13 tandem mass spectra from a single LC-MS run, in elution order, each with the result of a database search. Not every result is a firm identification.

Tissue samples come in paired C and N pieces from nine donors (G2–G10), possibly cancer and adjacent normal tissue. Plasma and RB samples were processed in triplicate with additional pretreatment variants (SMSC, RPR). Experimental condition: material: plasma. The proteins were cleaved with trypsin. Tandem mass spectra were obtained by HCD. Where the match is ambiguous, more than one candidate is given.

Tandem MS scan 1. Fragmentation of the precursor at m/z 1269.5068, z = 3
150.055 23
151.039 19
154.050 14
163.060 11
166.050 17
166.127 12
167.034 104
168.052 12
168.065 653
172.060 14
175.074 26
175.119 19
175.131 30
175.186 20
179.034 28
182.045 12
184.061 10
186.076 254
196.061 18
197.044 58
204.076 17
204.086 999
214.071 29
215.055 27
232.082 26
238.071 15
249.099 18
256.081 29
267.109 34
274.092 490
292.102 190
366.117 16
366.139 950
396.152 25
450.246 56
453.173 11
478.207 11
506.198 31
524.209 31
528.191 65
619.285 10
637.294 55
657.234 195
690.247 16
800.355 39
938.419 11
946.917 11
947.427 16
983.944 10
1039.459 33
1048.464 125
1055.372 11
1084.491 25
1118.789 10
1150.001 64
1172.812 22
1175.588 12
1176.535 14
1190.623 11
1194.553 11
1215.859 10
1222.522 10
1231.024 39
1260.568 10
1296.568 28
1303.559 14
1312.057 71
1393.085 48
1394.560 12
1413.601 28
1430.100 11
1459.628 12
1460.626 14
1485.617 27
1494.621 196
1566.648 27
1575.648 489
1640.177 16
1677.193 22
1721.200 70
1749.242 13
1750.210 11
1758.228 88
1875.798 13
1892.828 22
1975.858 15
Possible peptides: {"EHEGAIYPDN(HexNAc4Hex5NeuAc1)TTDFQR": 0.90}
Interpreted peaks: oxonium HexNAc-2H2O = 168.065; y1 = 175.119; oxonium HexNAc-H2O = 186.076; oxonium HexNAc = 204.086; b2-H2O = 249.099; b2 = 267.109; oxonium NeuAc-H2O = 274.092; oxonium NeuAc = 292.102; oxonium HexHexNAc = 366.139; b3 = 396.152; y3 = 450.246; b4 = 453.173; b5-H2O = 506.198; b5 = 524.209; oxonium Hex2HexNAc = 528.191; b6-H2O = 619.285; b6 = 637.294; oxonium HexHexNAcNeuAc = 657.234; b7 = 800.355; Y0^2+ = 946.917; Y0^2+ 13C = 947.427; Y1^2+ = 1048.464; Y2^2+ = 1150.001; Y3^2+ = 1231.024; Y4^2+ = 1312.057; Y5^2+ = 1393.085; Y0 = 1892.828

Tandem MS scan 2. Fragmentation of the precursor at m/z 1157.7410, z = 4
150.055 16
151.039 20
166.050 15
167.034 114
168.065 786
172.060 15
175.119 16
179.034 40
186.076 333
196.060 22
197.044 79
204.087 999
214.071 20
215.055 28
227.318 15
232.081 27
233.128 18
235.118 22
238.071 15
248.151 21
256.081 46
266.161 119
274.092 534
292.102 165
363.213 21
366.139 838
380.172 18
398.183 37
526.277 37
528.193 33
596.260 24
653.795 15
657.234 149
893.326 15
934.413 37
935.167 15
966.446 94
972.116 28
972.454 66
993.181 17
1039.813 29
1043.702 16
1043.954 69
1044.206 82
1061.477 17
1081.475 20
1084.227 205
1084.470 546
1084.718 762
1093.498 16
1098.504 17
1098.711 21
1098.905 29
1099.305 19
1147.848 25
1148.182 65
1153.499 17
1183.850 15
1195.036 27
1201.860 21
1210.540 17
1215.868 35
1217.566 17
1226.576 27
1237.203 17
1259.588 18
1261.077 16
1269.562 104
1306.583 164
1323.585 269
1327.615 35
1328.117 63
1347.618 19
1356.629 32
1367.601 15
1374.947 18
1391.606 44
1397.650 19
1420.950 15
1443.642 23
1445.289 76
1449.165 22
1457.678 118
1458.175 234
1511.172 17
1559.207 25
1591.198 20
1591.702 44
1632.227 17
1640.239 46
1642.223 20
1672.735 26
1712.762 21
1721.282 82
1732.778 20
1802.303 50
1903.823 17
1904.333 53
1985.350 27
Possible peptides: {"YPHKPEINSTTHPGADLQENFC(cam)R plus an N-glycan near 1915 Da; its composition is open, taking the precursor as the M+2 isotope peak": 0.90}
Interpreted peaks: oxonium HexNAc-2H2O = 168.065; y1 = 175.119; oxonium HexNAc-H2O = 186.076; oxonium HexNAc = 204.087; a2 = 233.128; int. PH = 235.118; int. HK = 266.161; int. PHK = 363.213; oxonium HexHexNAc = 366.139; b3-H2O = 380.172; b3 = 398.183; b4 = 526.277; oxonium Hex2HexNAc = 528.193; y4 = 596.260; y11^2+ = 653.795; y7 = 966.446; Y1^3+ = 972.116; Y1^3+ 13C = 972.454; Y2^3+ = 1039.813; y8 = 1081.475; y19^2+ = 1093.498; Y4^3+ = 1147.848; Y4^3+ 13C = 1148.182; Y5^3+ = 1201.860; y21-NH3^2+ = 1217.566; y11 = 1306.583; y12 = 1443.642; Y1^2+ = 1457.678; Y1^2+ 13C = 1458.175; Y2^2+ = 1559.207; Y3^2+ = 1640.239; y15 = 1732.778; Y5^2+ = 1802.303

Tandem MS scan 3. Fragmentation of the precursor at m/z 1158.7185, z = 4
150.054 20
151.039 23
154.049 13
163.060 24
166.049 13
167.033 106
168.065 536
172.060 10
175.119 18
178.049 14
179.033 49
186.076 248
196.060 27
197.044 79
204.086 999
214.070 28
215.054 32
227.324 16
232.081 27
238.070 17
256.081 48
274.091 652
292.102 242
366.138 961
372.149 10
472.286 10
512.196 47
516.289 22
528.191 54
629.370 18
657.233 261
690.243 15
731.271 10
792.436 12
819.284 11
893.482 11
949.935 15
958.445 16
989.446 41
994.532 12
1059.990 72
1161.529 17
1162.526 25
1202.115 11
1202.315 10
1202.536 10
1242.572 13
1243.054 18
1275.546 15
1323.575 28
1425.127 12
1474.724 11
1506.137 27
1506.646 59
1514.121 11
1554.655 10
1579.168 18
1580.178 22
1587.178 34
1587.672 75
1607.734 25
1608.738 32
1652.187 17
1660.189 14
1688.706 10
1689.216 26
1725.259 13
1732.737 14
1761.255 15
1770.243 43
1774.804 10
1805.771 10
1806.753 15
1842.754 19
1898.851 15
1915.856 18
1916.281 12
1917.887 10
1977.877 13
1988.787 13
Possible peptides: {"QDQC(cam)IYN(HexNAc5Hex6Fuc1NeuAc2)TTYLNVQR": 0.90}
Interpreted peaks: oxonium HexNAc-2H2O = 168.065; y1 = 175.119; oxonium HexNAc-H2O = 186.076; oxonium HexNAc = 204.086; oxonium NeuAc-H2O = 274.091; oxonium NeuAc = 292.102; oxonium HexHexNAc = 366.138; b3 = 372.149; oxonium HexHexNAcFuc = 512.196; y4 = 516.289; oxonium Hex2HexNAc = 528.191; y5 = 629.370; oxonium HexHexNAcNeuAc = 657.233; y6 = 792.436; y7 = 893.482; Y0^2+ = 958.445; y8 = 994.532; Y1^2+ = 1059.990; Y2^2+ = 1161.529; Y4^2+ = 1323.575

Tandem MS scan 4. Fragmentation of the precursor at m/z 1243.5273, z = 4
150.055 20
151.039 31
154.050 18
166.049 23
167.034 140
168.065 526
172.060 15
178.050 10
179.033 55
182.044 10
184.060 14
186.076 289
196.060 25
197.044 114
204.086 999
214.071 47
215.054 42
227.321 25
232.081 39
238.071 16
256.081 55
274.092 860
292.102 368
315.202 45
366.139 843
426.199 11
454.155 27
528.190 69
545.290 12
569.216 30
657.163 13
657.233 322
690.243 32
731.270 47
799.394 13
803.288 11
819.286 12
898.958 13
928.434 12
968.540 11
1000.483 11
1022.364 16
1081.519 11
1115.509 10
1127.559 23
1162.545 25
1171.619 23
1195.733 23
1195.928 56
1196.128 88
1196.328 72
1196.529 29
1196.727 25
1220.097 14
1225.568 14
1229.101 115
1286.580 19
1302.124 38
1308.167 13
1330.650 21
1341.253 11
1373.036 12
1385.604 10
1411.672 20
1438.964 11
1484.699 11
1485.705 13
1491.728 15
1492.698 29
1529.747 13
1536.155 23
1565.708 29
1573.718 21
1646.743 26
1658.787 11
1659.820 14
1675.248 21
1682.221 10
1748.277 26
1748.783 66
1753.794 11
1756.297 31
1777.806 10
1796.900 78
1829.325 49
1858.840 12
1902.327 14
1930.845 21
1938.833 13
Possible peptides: {"ADGTVNQIEGEATPVN(HexNAc5Hex6Fuc1NeuAc2)LTEPAK at M+1": 0.90}
Interpreted peaks: oxonium HexNAc-2H2O = 168.065; oxonium HexNAc-H2O = 186.076; oxonium HexNAc = 204.086; oxonium NeuAc-H2O = 274.092; oxonium NeuAc = 292.102; y3 = 315.202; oxonium HexHexNAc = 366.139; b5-H2O = 426.199; oxonium Hex2HexNAc = 528.190; y5 = 545.290; oxonium HexHexNAcNeuAc = 657.233; b8 = 799.394; b9 = 928.434; y9 = 968.540; Y0^2+ = 1127.559; Y1^2+ = 1229.101; b13 = 1286.580; Y1+Fuc^2+ = 1302.124; Y2^2+ = 1330.650; Y3^2+ = 1411.672; Y4^2+ = 1492.698; Y5^2+ = 1573.718

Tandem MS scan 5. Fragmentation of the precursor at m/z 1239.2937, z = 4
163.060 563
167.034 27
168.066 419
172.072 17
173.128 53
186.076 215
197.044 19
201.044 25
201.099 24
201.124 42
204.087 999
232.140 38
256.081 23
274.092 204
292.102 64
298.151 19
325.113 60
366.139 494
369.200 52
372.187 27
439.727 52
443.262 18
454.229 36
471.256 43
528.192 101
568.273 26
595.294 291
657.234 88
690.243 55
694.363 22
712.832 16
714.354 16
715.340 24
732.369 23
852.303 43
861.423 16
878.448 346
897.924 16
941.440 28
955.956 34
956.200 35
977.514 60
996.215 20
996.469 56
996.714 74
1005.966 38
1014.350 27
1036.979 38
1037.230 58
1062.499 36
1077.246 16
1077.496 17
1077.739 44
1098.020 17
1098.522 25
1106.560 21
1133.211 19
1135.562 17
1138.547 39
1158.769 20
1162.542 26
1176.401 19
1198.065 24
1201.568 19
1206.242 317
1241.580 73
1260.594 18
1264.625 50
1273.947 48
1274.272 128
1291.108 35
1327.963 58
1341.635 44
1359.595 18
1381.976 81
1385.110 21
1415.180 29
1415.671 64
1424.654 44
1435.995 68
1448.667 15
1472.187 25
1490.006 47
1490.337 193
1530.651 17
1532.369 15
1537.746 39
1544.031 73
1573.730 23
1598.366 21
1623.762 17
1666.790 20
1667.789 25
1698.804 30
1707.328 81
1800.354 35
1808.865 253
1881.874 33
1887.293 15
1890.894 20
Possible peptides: {"SLGNVNFTVSAEALESQELC(cam)GTEVPSVPEHGR plus an N-glycan near 1541 Da; its composition is open": 0.90}
Interpreted peaks: oxonium HexNAc-2H2O = 168.066; int. GN = 172.072; a2 = 173.128; oxonium HexNAc-H2O = 186.076; b2 = 201.124; oxonium HexNAc = 204.087; y2 = 232.140; y5^2+ = 298.151; oxonium HexHexNAc = 366.139; y3 = 369.200; b4 = 372.187; y8^2+ = 439.727; a5 = 443.262; b5-NH3 = 454.229; b5 = 471.256; oxonium Hex2HexNAc = 528.192; b6-NH3 = 568.273; y5 = 595.294; y6 = 694.363; y13^2+ = 712.832; b7-H2O = 714.354; b7-NH3 = 715.340; b7 = 732.369; y8-NH3 = 861.423; y8 = 878.448; y16^2+ = 897.924; y17^2+ = 941.440; y9 = 977.514; Y3^4+ = 996.215; Y3^4+ 13C = 996.469; Y3^4+ 13C2 = 996.714; y18^2+ = 1005.966; y19^2+ = 1062.499; Y5^4+ = 1077.246; Y5^4+ 13C = 1077.496; Y5^4+ 13C2 = 1077.739; y20^2+ = 1098.020; y20^2+ 13C = 1098.522; y10 = 1106.560; Y0^3+ = 1138.547; y21^2+ = 1162.542; y22^2+ = 1198.065; Y1^3+ = 1206.242; y23^2+ = 1241.580; y12 = 1264.625; y24^2+ = 1291.108; Y3^3+ = 1327.963; y25^2+ = 1341.635; Y4^3+ = 1381.976; y26^2+ = 1415.180; y26^2+ 13C = 1415.671; y13 = 1424.654; Y5^3+ = 1435.995; y27^2+ = 1472.187; y14 = 1537.746; y15 = 1666.790; y15 13C = 1667.789; Y0^2+ = 1707.328; Y1^2+ = 1808.865; y17 = 1881.874

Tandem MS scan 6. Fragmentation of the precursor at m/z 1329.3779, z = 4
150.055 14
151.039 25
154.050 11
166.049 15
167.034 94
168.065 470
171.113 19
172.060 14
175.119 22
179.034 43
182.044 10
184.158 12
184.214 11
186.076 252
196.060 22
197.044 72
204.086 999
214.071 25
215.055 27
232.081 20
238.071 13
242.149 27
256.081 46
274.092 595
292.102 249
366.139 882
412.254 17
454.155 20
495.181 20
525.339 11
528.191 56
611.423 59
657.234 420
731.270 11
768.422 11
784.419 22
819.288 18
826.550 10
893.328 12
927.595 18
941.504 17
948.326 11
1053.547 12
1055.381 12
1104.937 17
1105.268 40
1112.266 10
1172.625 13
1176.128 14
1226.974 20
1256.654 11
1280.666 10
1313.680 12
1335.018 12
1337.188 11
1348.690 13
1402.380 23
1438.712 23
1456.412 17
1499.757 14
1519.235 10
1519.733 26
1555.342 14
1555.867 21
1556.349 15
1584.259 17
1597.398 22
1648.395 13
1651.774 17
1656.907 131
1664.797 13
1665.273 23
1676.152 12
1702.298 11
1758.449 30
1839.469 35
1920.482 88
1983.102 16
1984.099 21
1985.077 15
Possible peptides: {"AVLQLNEEGVDTAGSTGVTLN(HexNAc4Hex5NeuAc2)LTSKPIILR": 0.90}
Interpreted peaks: oxonium HexNAc-2H2O = 168.065; b2 = 171.113; y1 = 175.119; oxonium HexNAc-H2O = 186.076; oxonium HexNAc = 204.086; int. LQ = 242.149; oxonium NeuAc-H2O = 274.092; oxonium NeuAc = 292.102; oxonium HexHexNAc = 366.139; b4 = 412.254; b5 = 525.339; oxonium Hex2HexNAc = 528.191; y5 = 611.423; oxonium HexHexNAcNeuAc = 657.234; b7 = 768.422; y7 = 826.550; y8 = 927.595; b10 = 1053.547; Y1^3+ = 1104.937; Y1^3+ 13C = 1105.268; Y2^3+ = 1172.625; Y4^3+ = 1280.666; Y0^2+ = 1555.342; Y1^2+ = 1656.907; Y2^2+ = 1758.449; Y3^2+ = 1839.469; Y4^2+ = 1920.482

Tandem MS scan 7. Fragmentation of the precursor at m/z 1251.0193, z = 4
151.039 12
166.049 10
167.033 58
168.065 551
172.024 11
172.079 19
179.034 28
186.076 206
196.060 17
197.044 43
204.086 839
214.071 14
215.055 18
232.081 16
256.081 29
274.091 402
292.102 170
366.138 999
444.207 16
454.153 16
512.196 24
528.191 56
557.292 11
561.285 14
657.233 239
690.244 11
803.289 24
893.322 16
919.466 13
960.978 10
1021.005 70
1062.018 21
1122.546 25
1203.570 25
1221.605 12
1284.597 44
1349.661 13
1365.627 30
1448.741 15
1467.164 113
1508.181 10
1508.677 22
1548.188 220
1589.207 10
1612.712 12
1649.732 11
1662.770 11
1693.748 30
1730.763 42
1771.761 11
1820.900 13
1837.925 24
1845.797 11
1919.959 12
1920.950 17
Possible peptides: no reliable match

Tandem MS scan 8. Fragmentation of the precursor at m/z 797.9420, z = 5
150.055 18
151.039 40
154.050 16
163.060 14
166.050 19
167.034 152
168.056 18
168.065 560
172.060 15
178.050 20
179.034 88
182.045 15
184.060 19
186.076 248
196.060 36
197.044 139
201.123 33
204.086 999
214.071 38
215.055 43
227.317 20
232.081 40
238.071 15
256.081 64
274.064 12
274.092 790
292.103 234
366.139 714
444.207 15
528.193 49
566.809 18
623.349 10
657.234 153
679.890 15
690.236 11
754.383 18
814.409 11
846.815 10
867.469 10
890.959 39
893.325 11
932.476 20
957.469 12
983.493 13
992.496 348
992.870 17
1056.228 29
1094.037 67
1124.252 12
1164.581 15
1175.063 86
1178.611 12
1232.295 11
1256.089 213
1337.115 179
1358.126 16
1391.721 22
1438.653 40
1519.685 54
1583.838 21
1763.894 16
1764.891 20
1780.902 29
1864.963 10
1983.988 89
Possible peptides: {"DLQSLEDILHQVEN(HexNAc4Hex5NeuAc2)K": 0.90}
Interpreted peaks: oxonium HexNAc-2H2O = 168.065; oxonium HexNAc-H2O = 186.076; a2 = 201.123; oxonium HexNAc = 204.086; oxonium NeuAc-H2O = 274.092; oxonium NeuAc = 292.103; oxonium HexHexNAc = 366.139; b4 = 444.207; oxonium Hex2HexNAc = 528.193; oxonium HexHexNAcNeuAc = 657.234; y6 = 754.383; y7 = 867.469; Y0^2+ = 890.959; Y1^2+ = 992.496; Y2^2+ = 1094.037; b10 = 1164.581; Y3^2+ = 1175.063; Y4^2+ = 1256.089; Y5^2+ = 1337.115; b12 = 1391.721; Y0 = 1780.902; Y1 = 1983.988

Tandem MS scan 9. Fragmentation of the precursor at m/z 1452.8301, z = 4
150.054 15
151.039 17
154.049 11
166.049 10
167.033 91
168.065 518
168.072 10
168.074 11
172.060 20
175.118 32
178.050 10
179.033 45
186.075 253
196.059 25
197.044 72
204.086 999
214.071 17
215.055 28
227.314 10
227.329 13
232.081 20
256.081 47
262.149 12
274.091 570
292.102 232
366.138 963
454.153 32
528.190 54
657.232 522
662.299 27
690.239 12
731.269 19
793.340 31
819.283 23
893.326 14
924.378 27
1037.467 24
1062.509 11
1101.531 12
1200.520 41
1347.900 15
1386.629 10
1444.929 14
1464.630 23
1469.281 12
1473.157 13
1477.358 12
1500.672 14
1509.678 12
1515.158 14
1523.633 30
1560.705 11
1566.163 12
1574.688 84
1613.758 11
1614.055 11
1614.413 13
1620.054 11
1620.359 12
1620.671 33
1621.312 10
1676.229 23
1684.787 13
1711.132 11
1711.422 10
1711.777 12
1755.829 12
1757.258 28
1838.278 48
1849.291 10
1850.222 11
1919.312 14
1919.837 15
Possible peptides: {"DHEN(HexNAc5Hex6NeuAc3)GTGTNTYAALNSVYLMMNNQMR at M+2": 0.90}
Interpreted peaks: oxonium HexNAc-2H2O = 168.065; y1 = 175.118; oxonium HexNAc-H2O = 186.075; oxonium HexNAc = 204.086; oxonium NeuAc-H2O = 274.091; oxonium NeuAc = 292.102; oxonium HexHexNAc = 366.138; oxonium Hex2HexNAc = 528.190; oxonium HexHexNAcNeuAc = 657.232; y5 = 662.299; y6 = 793.340; y7 = 924.378; y8 = 1037.467; y9 = 1200.520; y11 = 1386.629; Y0^2+ = 1473.157; y12 = 1500.672; Y1^2+ = 1574.688; y13 = 1613.758; Y2^2+ = 1676.229; y14 = 1684.787; y15 = 1755.829; Y3^2+ = 1757.258; Y4^2+ = 1838.278; Y5^2+ = 1919.312

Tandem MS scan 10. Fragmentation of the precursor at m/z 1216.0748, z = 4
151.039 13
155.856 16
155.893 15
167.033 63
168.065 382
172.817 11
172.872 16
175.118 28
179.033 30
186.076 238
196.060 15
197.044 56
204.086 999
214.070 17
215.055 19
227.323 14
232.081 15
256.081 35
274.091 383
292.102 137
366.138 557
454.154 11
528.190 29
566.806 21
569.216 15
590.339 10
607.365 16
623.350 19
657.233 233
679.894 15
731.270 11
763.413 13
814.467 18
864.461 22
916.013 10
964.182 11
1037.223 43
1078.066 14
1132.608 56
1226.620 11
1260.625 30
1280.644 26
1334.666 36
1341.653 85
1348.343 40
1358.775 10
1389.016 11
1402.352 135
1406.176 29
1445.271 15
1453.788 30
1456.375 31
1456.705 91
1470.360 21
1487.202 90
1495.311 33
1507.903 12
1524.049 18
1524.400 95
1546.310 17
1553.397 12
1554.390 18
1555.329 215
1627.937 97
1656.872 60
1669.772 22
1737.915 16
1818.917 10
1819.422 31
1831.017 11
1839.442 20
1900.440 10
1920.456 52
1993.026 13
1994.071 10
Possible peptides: unknown

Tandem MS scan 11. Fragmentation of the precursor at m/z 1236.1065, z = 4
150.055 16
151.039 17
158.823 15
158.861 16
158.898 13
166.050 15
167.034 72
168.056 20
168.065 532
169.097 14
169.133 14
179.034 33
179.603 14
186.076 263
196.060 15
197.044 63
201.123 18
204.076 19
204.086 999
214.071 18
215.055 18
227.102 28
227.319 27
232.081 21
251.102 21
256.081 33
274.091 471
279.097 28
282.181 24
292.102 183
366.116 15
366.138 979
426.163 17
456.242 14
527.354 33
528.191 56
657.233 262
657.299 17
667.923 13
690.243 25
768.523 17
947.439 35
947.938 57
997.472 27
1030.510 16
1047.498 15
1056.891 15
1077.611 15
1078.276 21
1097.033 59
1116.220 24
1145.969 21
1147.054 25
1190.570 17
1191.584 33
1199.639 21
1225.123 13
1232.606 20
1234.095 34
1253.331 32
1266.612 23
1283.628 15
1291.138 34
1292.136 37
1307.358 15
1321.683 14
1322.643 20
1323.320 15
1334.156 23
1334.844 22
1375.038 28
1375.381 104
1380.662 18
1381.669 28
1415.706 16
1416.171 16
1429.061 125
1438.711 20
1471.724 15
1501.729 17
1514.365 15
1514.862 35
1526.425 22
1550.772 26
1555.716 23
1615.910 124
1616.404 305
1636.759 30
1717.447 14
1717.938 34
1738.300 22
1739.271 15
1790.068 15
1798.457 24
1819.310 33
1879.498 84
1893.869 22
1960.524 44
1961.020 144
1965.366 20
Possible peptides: no confident match

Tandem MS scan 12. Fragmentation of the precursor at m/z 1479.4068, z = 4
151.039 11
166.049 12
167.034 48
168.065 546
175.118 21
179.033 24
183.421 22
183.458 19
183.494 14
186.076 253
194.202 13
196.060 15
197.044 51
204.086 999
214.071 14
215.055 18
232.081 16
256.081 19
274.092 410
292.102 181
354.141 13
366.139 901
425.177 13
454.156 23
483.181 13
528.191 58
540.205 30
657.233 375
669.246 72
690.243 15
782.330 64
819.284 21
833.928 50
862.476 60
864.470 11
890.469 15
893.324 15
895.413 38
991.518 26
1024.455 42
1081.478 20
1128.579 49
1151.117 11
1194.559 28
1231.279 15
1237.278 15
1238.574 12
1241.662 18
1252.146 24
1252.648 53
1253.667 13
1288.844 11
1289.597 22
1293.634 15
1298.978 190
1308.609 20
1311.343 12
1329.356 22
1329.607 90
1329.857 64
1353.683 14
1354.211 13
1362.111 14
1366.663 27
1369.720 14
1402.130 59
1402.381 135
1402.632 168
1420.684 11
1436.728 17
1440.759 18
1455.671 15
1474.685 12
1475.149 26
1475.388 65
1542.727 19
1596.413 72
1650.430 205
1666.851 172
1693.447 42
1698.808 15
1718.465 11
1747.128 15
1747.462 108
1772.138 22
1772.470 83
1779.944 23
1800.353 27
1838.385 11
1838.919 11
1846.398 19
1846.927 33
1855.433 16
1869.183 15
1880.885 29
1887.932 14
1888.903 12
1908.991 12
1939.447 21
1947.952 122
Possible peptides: {"ADTHDEILEGLNFNLTEIPEAQIHEGFQELLR plus an N-glycan near 2223 Da; its composition is open": 0.90}
Interpreted peaks: oxonium HexNAc-2H2O = 168.065; y1 = 175.118; oxonium HexNAc-H2O = 186.076; oxonium HexNAc = 204.086; int. DTH = 354.141; oxonium HexHexNAc = 366.139; b4 = 425.177; int. THDE = 483.181; oxonium Hex2HexNAc = 528.191; b5 = 540.205; b6 = 669.246; b7 = 782.330; y14^2+ = 833.928; y7 = 862.476; y15^2+ = 890.469; b8 = 895.413; y8 = 991.518; b9 = 1024.455; b10 = 1081.478; y9 = 1128.579; b11 = 1194.559; Y0^3+ = 1231.279; y10 = 1241.662; Y1^3+ = 1298.978; b12 = 1308.609; Y2^3+ = 1366.663; y11 = 1369.720; Y3^3+ = 1420.684; y12 = 1440.759; b13 = 1455.671; Y4^3+ = 1474.685; y14 = 1666.851; y15 = 1779.944; Y0^2+ = 1846.398; y16 = 1908.991; Y1^2+ = 1947.952

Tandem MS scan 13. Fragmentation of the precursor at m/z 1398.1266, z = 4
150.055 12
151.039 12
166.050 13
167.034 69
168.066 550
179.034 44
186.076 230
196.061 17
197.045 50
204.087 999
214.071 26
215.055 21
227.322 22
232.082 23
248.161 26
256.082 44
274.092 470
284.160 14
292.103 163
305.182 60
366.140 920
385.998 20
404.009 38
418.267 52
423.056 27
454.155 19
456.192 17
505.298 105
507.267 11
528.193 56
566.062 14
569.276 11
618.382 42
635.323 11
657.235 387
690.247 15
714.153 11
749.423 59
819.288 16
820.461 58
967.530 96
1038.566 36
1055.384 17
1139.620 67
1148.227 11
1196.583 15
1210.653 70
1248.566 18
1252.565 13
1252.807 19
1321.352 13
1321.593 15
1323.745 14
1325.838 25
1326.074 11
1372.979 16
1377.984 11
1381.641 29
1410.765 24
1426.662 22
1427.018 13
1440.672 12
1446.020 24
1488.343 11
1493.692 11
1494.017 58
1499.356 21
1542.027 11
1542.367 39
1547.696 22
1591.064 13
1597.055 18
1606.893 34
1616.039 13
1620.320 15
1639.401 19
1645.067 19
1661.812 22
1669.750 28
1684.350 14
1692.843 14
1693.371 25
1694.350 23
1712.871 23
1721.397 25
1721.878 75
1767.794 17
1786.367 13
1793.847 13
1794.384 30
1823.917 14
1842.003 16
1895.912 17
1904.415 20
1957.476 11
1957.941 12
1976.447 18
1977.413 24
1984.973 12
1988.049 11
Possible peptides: not identified